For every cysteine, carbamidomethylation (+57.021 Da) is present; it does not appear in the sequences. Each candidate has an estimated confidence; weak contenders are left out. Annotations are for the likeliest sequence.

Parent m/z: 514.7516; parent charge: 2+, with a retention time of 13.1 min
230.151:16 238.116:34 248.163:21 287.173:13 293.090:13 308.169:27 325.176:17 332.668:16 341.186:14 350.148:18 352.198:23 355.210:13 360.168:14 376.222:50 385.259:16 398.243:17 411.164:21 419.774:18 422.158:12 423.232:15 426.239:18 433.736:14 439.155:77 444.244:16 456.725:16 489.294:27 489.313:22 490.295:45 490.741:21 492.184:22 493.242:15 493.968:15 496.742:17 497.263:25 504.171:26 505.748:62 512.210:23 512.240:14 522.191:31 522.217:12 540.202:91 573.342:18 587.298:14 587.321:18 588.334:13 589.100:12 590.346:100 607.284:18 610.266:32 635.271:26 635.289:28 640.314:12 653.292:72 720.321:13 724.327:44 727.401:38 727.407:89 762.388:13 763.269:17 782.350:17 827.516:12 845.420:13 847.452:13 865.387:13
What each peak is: 248.16 is y2 +TK, 376.22 is y4 +AG, 489.29 is y5 +I, 590.35 is y6 +T, 727.41 is y7 +H, 439.16 is b4, 540.20 is b5 +T, 653.29 is b6 +I, 724.33 is b7 +A, 230.15 is y2-H2O, 287.17 is y3-H2O, 522.19 is b5-H2O, 635.27 is b6-H2O, 411.16 is a4, 512.21 is a5, 505.75 is precursor-H2O^2, 352.20 is internal-HTI, 423.23 is internal-HTIA
Peptide call: [Formyl]-GSEHTIAGTK (0.80)
Precursor neutral mass: 1027.489 Da

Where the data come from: The study characterises the host–parasite interface between Ligula intestinalis plerocercoids and their fish host, the common bream. Proteomes of tegumental washes from the parasite surface and of body cavity washes from infected and uninfected bream were compared, with each sample run in duplicate. Experimental condition: extract: PBS wash with protease inhibitors. Protein digestion was performed with trypsin. Mass spectrometer: timsTOF Pro.